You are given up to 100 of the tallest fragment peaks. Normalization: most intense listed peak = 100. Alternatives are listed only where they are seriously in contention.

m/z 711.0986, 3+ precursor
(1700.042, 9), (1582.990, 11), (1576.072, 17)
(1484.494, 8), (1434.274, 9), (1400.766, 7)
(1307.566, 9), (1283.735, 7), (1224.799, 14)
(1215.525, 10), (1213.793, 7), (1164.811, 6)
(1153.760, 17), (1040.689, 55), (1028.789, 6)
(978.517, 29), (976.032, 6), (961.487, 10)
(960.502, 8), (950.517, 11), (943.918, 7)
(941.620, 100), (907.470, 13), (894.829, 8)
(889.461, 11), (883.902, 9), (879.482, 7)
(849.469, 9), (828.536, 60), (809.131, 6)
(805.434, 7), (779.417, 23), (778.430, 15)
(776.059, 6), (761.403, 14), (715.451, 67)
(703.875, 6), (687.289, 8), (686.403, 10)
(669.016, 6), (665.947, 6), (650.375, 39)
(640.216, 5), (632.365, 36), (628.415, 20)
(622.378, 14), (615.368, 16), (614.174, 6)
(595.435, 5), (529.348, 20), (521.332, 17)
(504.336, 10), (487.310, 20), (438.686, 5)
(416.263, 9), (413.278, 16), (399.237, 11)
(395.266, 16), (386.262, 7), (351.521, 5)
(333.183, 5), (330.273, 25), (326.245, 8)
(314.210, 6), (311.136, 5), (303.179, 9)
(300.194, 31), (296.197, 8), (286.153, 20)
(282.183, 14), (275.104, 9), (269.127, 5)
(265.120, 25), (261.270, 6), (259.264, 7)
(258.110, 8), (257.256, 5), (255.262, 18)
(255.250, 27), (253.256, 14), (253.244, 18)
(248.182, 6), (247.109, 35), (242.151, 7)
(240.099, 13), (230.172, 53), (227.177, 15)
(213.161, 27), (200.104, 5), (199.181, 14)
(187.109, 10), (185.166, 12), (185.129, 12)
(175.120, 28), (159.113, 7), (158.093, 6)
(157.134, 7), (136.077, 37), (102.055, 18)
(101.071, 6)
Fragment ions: 175.120 (y1 +R), 303.179 (y2 +Q), 416.263 (y3 +I), 529.348 (y4 +L), 628.415 (y5 +V), 715.451 (y6 +S), 828.536 (y7 +L), 941.620 (y8 +L), 1040.689 (y9 +V), 1153.760 (y10 +L), 1224.799 (y11 +A), 650.375 (b3 +EYK[TMT6plex]), 779.417 (b4 +E), 907.470 (b5 +Q), 978.517 (b6 +A), 158.093 (y1-NH3), 286.153 (y2-NH3), 399.237 (y3-NH3), 275.104 (b2-H2O), 632.365 (b3-H2O), 761.403 (b4-H2O), 889.461 (b5-H2O), 960.502 (b6-H2O), 961.487 (b6-NH3), 102.055 (a1), 265.120 (a2), 622.378 (a3), 879.482 (a5), 950.517 (a6), 157.134 (int. AL-CO), 159.113 (int. SV-CO), 185.129 (int. AL), 185.166 (int. LV-CO), 187.109 (int. SV), 199.181 (int. LL-CO), 200.104 (int. QA), 213.161 (int. LV), 227.177 (int. LL), 240.099 (int. EQ-H2O), 242.151 (int. IQ), 258.110 (int. EQ), 282.183 (int. LSV-H2O), 296.197 (int. LLS-H2O), 300.194 (int. LSV), 314.210 (int. LLS), 326.245 (int. LVL), 413.278 (int. VLLS), 487.310 (int. K[TMT6plex]E), 521.332 (int. YK[TMT6plex]), 615.368 (int. K[TMT6plex]EQ), 686.403 (int. K[TMT6plex]EQA), 778.430 (int. YK[TMT6plex]EQ), 101.071 (immonium Q), 136.077 (immonium Y), 230.172 (intact tag)
Top candidate: EYK[TMT6plex]EQALVLLSVLIQR
Estimated confidence: almost certain
Precursor mass error: +5.8 ppm; Bond coverage: 13 of 15; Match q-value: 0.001; Organism: Mytilus galloprovincialis

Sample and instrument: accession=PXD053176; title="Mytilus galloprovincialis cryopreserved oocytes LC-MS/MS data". Taxonomy: Mytilus galloprovincialis. Recorded for this sample: material: oocytes; multiplexed conditions: seawater control, DMSO 1.5 M, ethylene glycol 1.5 M, each cryoprotectant with flash freezing or monitored slow freezing; fraction: 8. The sample was digested using trypsin. Note that the instrument was LTQ Orbitrap Elite.